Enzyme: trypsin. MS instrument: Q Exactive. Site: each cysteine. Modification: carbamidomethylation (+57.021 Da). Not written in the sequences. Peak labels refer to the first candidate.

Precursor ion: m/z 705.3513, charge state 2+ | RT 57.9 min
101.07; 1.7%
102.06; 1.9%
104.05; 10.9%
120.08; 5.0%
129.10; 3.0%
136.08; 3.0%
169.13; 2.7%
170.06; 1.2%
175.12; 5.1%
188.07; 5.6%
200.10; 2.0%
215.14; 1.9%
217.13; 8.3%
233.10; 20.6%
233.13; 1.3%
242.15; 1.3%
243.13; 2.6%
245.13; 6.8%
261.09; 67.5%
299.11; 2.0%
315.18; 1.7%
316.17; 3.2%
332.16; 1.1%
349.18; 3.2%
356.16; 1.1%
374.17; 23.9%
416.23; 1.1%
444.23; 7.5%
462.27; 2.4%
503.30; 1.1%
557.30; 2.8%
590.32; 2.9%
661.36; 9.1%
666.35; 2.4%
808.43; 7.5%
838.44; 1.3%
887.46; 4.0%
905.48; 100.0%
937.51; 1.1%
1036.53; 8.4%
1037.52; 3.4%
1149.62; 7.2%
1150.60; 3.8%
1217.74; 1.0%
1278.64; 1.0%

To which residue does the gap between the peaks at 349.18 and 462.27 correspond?
Observed difference: 113.09. Matching residue: leucine or isoleucine (L/I). Residue mass: 113.08.

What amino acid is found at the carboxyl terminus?
Arginine (R).

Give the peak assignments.
- 175.12: y1 +R
- 349.18: y3 +SS
- 462.27: y4 +I
- 590.32: y5 +Q
- 661.36: y6 +A
- 808.43: y7 +F
- 905.48: y8 +P
- 1036.53: y9 +M
- 1149.62: y10 +L
- 1278.64: y11 +E
- 261.09: b2 +ME
- 374.17: b3 +L
- 245.13: y2-NH3
- 332.16: y3-NH3
- 356.16: b3-H2O
- 233.10: a2
- 200.10: int AQ
- 215.14: int EL-CO
- 242.15: int QI
- 243.13: int EL
- 316.17: int PFA
- 444.23: int PFAQ
- 101.07: immonium Q
- 102.06: immonium E
- 104.05: immonium M
- 120.08: immonium F

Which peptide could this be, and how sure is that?
MELMPFAQISSR (0.99)

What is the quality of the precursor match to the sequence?
Error in ppm: +2.7 (calculated m/z 705.3494).

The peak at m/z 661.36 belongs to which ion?
mz=661.36; ion=y6; description=the last 6 residues (AQISSR), charge 1+

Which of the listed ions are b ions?
b2 and b3.